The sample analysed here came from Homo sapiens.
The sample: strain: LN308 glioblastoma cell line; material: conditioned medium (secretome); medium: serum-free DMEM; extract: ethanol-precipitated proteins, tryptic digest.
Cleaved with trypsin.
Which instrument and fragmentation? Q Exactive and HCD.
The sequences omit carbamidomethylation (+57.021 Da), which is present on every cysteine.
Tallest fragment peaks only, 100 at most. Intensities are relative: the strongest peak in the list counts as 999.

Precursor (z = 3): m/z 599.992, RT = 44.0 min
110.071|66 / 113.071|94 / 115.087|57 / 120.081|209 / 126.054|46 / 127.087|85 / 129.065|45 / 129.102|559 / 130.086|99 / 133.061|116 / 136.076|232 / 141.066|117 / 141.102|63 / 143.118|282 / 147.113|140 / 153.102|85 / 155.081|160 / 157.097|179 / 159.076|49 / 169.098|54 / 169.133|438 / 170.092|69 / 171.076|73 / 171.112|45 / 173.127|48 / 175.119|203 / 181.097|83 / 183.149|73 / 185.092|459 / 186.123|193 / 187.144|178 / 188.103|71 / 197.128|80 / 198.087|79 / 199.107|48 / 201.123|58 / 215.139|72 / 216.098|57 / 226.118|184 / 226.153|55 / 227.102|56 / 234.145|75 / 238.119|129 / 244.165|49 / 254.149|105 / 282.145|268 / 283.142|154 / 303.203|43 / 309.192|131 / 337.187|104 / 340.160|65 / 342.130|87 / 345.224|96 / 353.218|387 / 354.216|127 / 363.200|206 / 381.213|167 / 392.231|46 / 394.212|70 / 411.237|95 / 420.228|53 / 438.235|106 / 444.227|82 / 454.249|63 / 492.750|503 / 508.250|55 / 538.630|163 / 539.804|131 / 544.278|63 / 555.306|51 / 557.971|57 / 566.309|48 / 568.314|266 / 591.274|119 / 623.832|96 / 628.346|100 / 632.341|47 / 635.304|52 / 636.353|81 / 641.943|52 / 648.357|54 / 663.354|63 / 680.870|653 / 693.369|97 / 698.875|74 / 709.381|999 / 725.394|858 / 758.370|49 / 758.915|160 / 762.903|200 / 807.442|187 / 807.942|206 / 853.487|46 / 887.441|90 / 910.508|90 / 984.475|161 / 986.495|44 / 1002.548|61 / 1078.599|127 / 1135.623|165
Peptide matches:
1. (+26)-TGPVGPQGPAGKPGPEGLR (65%)
Neutral mass: 1796.954 Da
Peak assignments: y15++ at 709.38 | y7 at 725.39 | y14++ at 680.87 | b2 at 185.09 | internal-PV-CO at 169.13 | a4 at 353.22 | internal-GL-CO at 143.12 | b3 at 282.15 | y12++ at 568.31 | y7++ at 363.20 | y17++ isotope at 807.94 | y1 at 175.12 | internal-GK at 186.12 | y17++ at 807.44 | internal-PQ at 226.12 | a2 at 157.10 | b4 at 381.21 | y12 at 1135.62 | y17+++ at 538.63 | internal-GP at 155.08 | y16++ at 758.92 | internal-GPQ at 283.14 | y11++ at 539.80 | internal-PAGK at 354.22 | y11 at 1078.60 | b5 at 438.24 | a3 at 254.15 | y6 at 628.35 | y3 at 345.22 | y13-NH3++ at 623.83 | y9 at 910.51 | internal-GP-CO at 127.09 | internal-PV at 197.13 | internal-GPQG at 340.16 | internal-PA-CO at 141.10 | internal-PE at 227.10 | internal-KP at 226.15 | internal-PQGPAG at 508.25 | internal-PA at 169.10 | b5-H2O at 420.23 | internal-PE-CO at 199.11 | y13++ at 632.34 | y8 at 853.49 | internal-GL at 171.11 | internal-AG at 129.07